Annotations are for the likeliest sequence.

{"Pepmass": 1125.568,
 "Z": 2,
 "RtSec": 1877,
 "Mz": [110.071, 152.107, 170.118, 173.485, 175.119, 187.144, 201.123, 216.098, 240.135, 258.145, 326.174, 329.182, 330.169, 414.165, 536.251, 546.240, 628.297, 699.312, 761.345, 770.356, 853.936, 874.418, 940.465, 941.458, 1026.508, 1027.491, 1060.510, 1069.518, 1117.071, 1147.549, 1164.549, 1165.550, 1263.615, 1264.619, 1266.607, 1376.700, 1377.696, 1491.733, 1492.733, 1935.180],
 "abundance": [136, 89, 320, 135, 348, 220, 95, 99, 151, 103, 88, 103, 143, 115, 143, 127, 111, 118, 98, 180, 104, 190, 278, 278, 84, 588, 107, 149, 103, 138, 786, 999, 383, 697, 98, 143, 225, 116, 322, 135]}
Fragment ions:
mz,ion
110.071,imm. H
175.119,y1
201.123,b2
216.098,int. SGA
240.135,b3-H2O
258.145,b3
329.182,b4
330.169,int. K[hydroxyisobutyryl]D
536.251,y4
546.240,int. SEK[hydroxyisobutyryl]D
699.312,y5
770.356,y6
874.418,b8
940.465,y8
1027.491,y9
1060.510,y19-NH3^2+
1164.549,y10
1165.550,y10 isotope
1263.615,y11
1376.700,y12
1377.696,y12 isotope
1491.733,y13
Best match: ISGASEK[hydroxyisobutyryl]DIVHSGLAYTMER
Probability: 0.90
Other candidates: nothing close
PTMs: hydroxyisobutyrylation on K7 | Theoretical neutral mass: 2249.0998 Da | Source protein: Glutamate dehydrogenase 1, mitochondrial (Glud1, P26443) | Species: Mus musculus | Measured neutral mass: 2249.121 Da | Order not shown by the fragments: I1-S2, S5-K7, G13-L14, T17-E19

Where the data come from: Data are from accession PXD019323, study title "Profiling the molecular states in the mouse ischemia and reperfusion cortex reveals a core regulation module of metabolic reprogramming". Organism of origin: Mus musculus. enzyme=trypsin. Fragmentation: HCD; instrument: Q Exactive Plus.